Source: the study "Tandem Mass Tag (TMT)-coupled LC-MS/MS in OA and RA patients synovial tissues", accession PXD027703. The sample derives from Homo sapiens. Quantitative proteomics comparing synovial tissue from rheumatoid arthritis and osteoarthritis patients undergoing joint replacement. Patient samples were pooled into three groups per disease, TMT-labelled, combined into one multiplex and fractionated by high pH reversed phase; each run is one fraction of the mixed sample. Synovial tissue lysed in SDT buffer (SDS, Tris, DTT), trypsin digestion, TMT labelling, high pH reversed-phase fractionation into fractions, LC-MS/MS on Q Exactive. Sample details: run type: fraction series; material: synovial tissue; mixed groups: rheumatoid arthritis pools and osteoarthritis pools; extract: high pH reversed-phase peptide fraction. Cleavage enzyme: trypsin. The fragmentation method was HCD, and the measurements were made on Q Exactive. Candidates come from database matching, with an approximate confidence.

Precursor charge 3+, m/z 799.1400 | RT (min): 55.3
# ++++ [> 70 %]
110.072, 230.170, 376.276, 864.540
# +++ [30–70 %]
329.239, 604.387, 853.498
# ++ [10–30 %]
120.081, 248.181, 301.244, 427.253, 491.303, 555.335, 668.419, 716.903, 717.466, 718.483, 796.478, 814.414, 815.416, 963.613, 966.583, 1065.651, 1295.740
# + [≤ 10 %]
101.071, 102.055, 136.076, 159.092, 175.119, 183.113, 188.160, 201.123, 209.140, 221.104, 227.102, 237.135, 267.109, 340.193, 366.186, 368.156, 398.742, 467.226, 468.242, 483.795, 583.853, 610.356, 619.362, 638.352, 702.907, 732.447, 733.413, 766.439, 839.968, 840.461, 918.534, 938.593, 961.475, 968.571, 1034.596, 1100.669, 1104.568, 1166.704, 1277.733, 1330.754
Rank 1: [+229.1629]-VPELQGLVTEHVFLLDK[+229.1629] (confidence 0.99)
Formula: C106[13C]8H185N23[15N]2O30
Precursor error: +2.2 ppm
Bond coverage: 15 of 16
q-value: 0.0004
Taxon: Homo sapiens
Observed mass: 2394.398 Da
Order not shown by the fragments: P2-E3
Fragment annotation: 101.071 imm(Q) | 102.055 imm(E) | 110.072 imm(H) | 120.081 imm(F) | 183.113 int(VT-H2O) | 201.123 int(VT) | 209.140 int(HV-CO) | 227.102 int(PE) | 230.170 cleaved tag | 237.135 int(HV) | 267.109 int(EH) | 301.244 a1 | 329.239 b1 | 368.156 int(TEH) | 376.276 y1 | 467.226 int(VTEH) | 491.303 y2 | 555.335 b3 | 604.387 y3 | 638.352 int(PELQGL) | 668.419 b4 | 716.903 b11++ | 717.466 y4 | 766.439 b12++ | 796.478 b5 | 839.968 b13++ | 853.498 b6 | 864.540 y5 | 938.593 a7 | 963.613 y6 | 966.583 b7 | 1065.651 b8 | 1100.669 y7 | 1166.704 b9 | 1277.733 b10-H2O | 1295.740 b10 | 1330.754 y9